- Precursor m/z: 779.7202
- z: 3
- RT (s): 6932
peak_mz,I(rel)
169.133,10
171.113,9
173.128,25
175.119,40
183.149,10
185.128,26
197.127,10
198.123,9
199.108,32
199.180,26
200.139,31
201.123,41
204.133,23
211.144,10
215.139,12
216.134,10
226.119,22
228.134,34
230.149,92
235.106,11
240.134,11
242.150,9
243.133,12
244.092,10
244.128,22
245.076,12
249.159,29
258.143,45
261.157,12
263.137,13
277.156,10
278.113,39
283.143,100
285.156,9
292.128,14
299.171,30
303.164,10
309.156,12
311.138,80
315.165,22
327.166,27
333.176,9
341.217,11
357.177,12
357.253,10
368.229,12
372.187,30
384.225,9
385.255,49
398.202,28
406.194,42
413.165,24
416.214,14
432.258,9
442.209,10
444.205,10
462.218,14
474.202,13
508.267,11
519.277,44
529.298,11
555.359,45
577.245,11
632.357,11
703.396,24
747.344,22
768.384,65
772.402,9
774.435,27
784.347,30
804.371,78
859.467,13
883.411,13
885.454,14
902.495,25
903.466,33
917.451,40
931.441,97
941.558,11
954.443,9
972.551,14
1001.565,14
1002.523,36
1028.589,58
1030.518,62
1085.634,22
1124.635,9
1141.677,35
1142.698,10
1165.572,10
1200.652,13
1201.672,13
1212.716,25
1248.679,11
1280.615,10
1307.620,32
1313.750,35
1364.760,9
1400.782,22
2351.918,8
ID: (+57.02)-RFFPYYVYNIIGGLDEEGK (0.70)
Measured neutral mass: 2336.139 Da
Fragment matches: 204.133 is y2; 333.176 is y3; 462.218 is y4; 577.245 is y5; 747.344 is y7; 804.371 is y8; 917.451 is y9; 508.267 is b3; 303.164 is b4++; 768.384 is b5; 931.441 is b6; 1030.518 is b7; 1307.620 is b9; 315.165 is y3-H2O; 444.205 is y4-H2O; 228.134 is internal IGG; 341.217 is internal NII

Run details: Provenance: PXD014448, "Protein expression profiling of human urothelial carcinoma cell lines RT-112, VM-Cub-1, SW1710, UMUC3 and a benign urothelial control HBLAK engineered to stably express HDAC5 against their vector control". The sample under study is from Homo sapiens. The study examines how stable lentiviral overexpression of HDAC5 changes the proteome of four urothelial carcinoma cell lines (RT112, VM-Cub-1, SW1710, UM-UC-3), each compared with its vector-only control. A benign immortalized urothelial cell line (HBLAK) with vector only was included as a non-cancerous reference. Sample details: strain: UM-UC-3; material: cultured cells; genotype: empty vector control; health: urothelial carcinoma; medium: DMEM GlutaMAX with 10% fetal calf serum. Proteins were subjected to digestion with trypsin. Instrument used: Q Exactive. Fragmentation used: HCD.